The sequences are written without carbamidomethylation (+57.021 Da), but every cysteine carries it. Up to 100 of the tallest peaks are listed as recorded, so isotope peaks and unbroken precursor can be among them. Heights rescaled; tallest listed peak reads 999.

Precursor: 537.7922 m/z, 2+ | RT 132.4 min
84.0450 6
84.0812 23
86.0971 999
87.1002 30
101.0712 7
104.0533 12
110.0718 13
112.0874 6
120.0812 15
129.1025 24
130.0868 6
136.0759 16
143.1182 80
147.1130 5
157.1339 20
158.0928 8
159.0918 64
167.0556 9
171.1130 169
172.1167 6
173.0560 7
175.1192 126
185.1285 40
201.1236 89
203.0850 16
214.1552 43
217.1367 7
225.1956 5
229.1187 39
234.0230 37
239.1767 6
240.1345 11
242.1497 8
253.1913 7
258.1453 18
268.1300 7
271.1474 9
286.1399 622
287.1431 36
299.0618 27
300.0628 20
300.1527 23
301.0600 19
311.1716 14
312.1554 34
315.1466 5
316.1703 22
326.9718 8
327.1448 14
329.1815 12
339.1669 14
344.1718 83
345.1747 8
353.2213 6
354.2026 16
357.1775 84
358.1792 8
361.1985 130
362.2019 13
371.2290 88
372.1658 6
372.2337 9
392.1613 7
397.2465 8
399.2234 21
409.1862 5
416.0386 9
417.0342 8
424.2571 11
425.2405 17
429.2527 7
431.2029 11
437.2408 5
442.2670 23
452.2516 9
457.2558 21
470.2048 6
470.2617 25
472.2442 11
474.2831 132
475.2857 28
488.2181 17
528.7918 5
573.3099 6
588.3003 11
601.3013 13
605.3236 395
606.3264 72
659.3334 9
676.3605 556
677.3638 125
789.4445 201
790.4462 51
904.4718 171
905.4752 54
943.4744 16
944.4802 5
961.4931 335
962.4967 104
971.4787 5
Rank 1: LGDLAMIWR, high, 99%
Molecular formula: C49H79N13O12S; Monoisotopic mass: 1073.5692 Da; Matched intensity: 90%; Cleavages seen: 8 of 8; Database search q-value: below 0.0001
Annotated peaks:
86.0971 Imm-L/I
286.1399 b3
676.3605 y5
605.3236 y4
961.4931 y8
789.4445 y6
904.4718 y7
171.1130 b2
474.2831 y3
361.1985 y2
175.1192 y1
677.3638 y5 isotope
962.4967 y8 isotope
201.1236 int. DL-CO
371.2290 a4
357.1775 int. GDLA
344.1718 y2-NH3
143.1182 a2
606.3264 y4 isotope
159.0918 Imm-W
905.4752 y7 isotope
790.4462 y6 isotope
185.1285 int. LA
229.1187 int. DL
287.1431 b3 isotope
87.1002 Imm-L/I isotope
475.2857 y3 isotope
470.2617 b5
442.2670 a5
316.1703 int. LAM
457.2558 y3-NH3
399.2234 b4
157.1339 int. LA-CO
258.1453 a3
203.0850 int. AM
943.4744 y8-H2O
362.2019 y2 isotope
601.3013 b6
104.0533 Imm-M
472.2442 y8-H2O++
588.3003 y4-NH3
452.2516 b5-H2O
659.3334 y5-NH3
372.2337 a4 isotope
345.1747 y2-NH3 isotope
158.0928 y1-NH3
358.1792 int. GDLA isotope
268.1300 b3-H2O
173.0560 int. GD
429.2527 int. LAMI
573.3099 a6
112.0874 Imm-R-NH3
172.1167 b2 isotope
528.7918 parent-H2O++
944.4802 y8-H2O isotope

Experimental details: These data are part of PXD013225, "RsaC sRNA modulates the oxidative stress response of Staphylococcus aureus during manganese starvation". Sample from Staphylococcus aureus. The sample: material: cytoplasmic proteins; method: label-free nanoLC-MS/MS. The proteins were cleaved with trypsin.